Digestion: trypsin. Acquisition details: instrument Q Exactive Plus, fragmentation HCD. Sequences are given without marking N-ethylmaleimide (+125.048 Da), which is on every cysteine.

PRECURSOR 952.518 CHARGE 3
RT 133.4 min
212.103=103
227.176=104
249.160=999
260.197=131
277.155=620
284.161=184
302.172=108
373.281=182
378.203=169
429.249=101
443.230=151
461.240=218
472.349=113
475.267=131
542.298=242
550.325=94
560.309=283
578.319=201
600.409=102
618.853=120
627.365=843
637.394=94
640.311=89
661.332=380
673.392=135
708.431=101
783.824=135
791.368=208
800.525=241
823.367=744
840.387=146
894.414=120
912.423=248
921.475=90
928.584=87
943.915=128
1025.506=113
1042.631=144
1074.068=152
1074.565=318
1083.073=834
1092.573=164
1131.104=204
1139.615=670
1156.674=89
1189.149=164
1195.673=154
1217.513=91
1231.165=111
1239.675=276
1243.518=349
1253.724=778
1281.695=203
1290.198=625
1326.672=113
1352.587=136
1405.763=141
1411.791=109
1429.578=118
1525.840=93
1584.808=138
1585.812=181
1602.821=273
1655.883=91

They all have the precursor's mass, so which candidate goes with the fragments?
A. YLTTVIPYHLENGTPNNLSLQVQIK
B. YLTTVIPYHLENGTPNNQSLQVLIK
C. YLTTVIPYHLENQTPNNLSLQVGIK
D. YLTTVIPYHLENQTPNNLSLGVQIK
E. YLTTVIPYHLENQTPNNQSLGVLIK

Pick B, YLTTVIPYHLENGTPNNQSLQVLIK. The matched b and y ions number 17 for A, 21 for B, 11 for C, 11 for D and 13 for E.

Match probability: 99%
Fragment ions:
int(PN)	212.103
int(LI)	227.176
a_2	249.160
y_2	260.197
b_2	277.155
int(TTV-H2O)	284.161
int(TTV)	302.172
y_3	373.281
b_3	378.203
b_4-H2O	461.240
y_4	472.349
a_5	550.325
b_5-H2O	560.309
b_5	578.319
y_5	600.409
y_11-NH3 2+	618.853
y_11 2+	627.365
int(PYHLE)	640.311
b_6-H2O	673.392
y_7	800.525
y_8	928.584
y_9	1042.631
y_19-H2O 2+	1074.068
y_19-NH3 2+	1074.565
y_19 2+	1083.073
y_20-NH3 2+	1131.104
y_20 2+	1139.615
y_10	1156.674
y_21 2+	1189.149
y_22-NH3 2+	1231.165
y_22 2+	1239.675
y_11	1253.724
y_23-NH3 2+	1281.695
y_23 2+	1290.198
y_13	1411.791
y_14	1525.840
b_14-H2O	1584.808
b_14-H2O 13C	1585.812
b_14	1602.821